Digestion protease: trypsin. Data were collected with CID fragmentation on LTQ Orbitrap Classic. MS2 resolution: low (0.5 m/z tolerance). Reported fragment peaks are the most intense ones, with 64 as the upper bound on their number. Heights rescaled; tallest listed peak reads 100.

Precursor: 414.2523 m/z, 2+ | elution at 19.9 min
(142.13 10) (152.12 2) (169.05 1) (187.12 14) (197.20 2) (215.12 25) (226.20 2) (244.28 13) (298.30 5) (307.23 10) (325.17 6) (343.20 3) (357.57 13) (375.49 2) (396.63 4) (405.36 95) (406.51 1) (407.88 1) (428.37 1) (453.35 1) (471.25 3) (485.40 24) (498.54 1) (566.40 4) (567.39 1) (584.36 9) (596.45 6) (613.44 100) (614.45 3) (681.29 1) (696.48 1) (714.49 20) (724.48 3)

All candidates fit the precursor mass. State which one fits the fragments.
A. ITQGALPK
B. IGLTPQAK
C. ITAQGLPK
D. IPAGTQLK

It's A: ITQGALPK. Matches among the b and y ions: 12 for A, 3 for B, 9 for C and 3 for D.

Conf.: very high
Interpreted peaks: 613.44 y6, 405.36 parent-H2O^2, 215.12 b2, 485.40 y5, 714.49 y7, 187.12 a2, 357.57 y3 or y7^2, 244.28 y2, 307.23 y6^2, 584.36 b6, 596.45 y6-NH3, 325.17 b3-H2O, 566.40 b6-H2O, 614.45 y6 iso1, 343.20 b3, 471.25 b5, 226.20 y2-H2O